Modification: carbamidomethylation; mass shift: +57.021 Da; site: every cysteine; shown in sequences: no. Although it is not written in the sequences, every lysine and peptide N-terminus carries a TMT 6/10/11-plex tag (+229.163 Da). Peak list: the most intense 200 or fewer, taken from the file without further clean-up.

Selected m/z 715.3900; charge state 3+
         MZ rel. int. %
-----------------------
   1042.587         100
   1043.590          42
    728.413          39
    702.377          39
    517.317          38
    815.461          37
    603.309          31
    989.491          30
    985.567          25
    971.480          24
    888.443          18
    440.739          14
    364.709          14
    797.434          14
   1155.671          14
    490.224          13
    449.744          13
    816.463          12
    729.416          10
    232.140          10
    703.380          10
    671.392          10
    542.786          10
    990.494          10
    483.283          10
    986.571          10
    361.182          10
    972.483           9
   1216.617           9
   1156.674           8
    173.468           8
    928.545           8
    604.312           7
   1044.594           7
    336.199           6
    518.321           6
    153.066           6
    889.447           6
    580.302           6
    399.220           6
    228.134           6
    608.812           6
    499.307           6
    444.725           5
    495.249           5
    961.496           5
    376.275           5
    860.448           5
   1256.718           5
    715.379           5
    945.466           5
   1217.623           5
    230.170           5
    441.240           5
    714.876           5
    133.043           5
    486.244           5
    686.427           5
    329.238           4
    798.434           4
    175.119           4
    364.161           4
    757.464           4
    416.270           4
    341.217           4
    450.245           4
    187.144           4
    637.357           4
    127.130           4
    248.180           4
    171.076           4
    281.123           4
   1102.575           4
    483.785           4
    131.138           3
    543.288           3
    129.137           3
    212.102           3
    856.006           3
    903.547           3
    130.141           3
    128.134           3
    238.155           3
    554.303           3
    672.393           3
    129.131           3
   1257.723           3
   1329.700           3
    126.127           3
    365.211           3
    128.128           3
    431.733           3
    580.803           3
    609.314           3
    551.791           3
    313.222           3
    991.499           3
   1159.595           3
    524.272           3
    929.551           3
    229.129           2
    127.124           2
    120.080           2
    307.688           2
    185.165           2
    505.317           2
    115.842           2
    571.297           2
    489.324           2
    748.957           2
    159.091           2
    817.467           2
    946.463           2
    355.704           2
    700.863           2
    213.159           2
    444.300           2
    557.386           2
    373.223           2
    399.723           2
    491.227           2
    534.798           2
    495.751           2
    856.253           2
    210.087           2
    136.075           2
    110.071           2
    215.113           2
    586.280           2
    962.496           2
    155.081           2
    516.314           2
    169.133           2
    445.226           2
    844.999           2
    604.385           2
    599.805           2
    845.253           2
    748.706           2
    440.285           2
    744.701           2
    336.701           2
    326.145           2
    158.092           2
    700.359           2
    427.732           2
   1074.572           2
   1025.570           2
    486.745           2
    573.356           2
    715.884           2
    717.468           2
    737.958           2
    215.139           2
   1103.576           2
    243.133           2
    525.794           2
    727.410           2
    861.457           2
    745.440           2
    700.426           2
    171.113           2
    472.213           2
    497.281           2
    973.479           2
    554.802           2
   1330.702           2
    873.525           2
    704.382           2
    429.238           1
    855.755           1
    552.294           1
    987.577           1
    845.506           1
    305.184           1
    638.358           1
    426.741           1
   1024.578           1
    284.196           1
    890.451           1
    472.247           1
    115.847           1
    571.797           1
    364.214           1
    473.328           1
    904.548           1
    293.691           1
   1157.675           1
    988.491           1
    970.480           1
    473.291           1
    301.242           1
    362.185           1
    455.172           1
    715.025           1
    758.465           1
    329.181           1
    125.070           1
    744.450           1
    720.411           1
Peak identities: 175.119 y1, 232.140 y2, 361.182 y3, 490.224 y4, 603.309 y5, 702.377 y6, 815.461 y7, 928.545 y8, 985.567 y9, 1042.587 y10, 1155.671 y11, 1256.718 y12, 543.288 y16+++, 329.238 b1, 416.270 b2, 517.317 b3, 671.392 b5, 728.413 b6, 888.443 b7, 989.491 b8, 1102.575 b9, 1159.595 b10, 1216.617 b11, 1329.700 b12, 158.092 y1-NH3, 215.113 y2-NH3, 472.213 y4-H2O, 586.280 y5-NH3, 1024.578 y10-H2O, 1025.570 y10-NH3, 700.359 y13-NH3++, 499.307 b3-H2O, 971.480 b8-H2O, 301.242 a1, 489.324 a3, 860.448 a7, 961.496 a8, 155.081 int(PG), 171.113 int(IG), 185.165 int(LV-CO), 187.144 int(TI-CO), 212.102 int(PGG), 213.159 int(LV), 215.139 int(TI), 228.134 int(IGG), 243.133 int(LE), 284.196 int(GLL), 329.181 int(TIGG), 341.217 int(IGGL), 133.043 imm. C(cam), 230.170 intact tag, 126.127 reporter ion, 127.124 reporter ion, 127.130 reporter ion, 128.128 reporter ion, 128.134 reporter ion, 129.131 reporter ion, 129.137 reporter ion, 130.141 reporter ion, 131.138 reporter ion, 362.185 y3 isotope, 491.227 y4 isotope, 518.321 b3 isotope, 604.312 y5 isotope, 672.393 b5 isotope, 700.863 y13-NH3++ isotope, 703.380 y6 isotope, 704.382 y6 2nd isotope, 729.416 b6 isotope, 816.463 y7 isotope, 817.467 y7 2nd isotope, 861.457 a7 isotope, 889.447 b7 isotope, 890.451 b7 2nd isotope, 929.551 y8 isotope, 962.496 a8 isotope, 972.483 b8-H2O isotope, 973.479 b8-H2O 2nd isotope, 986.571 y9 isotope, 987.577 y9 2nd isotope, 990.494 b8 isotope, 991.499 b8 2nd isotope, 1043.590 y10 isotope, 1044.594 y10 2nd isotope, 1103.576 b9 isotope, 1156.674 y11 isotope, 1157.675 y11 2nd isotope, 1217.623 b11 isotope, 1257.723 y12 isotope, 1330.702 b12 isotope
Proposed peptide: VSTPGGCTIGGLLVLEEGR
Assignment confidence: almost certain, 99%
Close rivals: none found
Modified residues: only the fixed ones | Precursor error: -1.3 ppm | Explained intensity: 69% | Bond coverage: 17 of 18 | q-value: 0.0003 | Taxon: Chaetomium thermophilum | Residues the ladder does not order: P4-G5

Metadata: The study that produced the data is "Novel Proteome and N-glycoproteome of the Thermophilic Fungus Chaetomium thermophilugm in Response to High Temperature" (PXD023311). Organism of origin: Thermochaetoides thermophila. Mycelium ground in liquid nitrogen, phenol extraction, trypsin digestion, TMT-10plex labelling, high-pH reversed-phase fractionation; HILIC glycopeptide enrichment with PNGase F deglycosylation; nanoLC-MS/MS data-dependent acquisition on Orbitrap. Recorded for this sample: strain: CGMCC 3.17990; material: mycelium; medium: CCM medium; time: 3 days growth; temperature: 30, 50 and 55 °C mixed in one TMT set; fraction: 8. Digested with trypsin. Spectra from Q Exactive Plus, fragmentation method HCD.